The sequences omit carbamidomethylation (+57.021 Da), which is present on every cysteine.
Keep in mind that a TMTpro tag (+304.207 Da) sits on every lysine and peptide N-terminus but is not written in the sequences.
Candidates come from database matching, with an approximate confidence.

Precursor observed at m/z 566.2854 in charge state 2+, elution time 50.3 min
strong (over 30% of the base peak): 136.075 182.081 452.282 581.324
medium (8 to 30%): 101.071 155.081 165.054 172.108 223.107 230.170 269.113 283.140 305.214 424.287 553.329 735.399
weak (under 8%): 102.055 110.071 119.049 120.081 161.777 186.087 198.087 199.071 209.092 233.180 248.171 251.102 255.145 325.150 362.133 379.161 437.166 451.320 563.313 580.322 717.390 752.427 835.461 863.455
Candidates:
1. FEPGQSY (0.98)
Formula: C46[13C]7H75N9[15N]2O16
Observed mass: 1130.556 Da
Specificity: one end was not made by the enzyme
Residues whose order the peaks leave open: P3-G4
Interpreted peaks: 581.32 [b2], 452.28 [b1], 182.08 [y1], 136.08 [immonium Y], 269.11 [y2], 553.33 [a2], 101.07 [immonium Q], 735.40 [b4], 424.29 [a1], 283.14 [internal-PGQ], 305.21 [cleaved tag], 155.08 [internal-PG], 251.10 [y2-H2O], 120.08 [immonium F], 563.31 [b2-H2O], 102.06 [immonium E], 835.46 [a5], 717.39 [b4-H2O], 379.16 [y3-H2O], 863.46 [b5], 186.09 [internal-GQ], 437.17 [y4-NH3]

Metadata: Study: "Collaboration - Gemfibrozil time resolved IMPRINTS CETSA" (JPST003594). Organism(s): Homo sapiens. Sample conditions: strain: PC3; fraction: 5. Proteins were digested with trypsin. Measured on Q Exactive (HCD).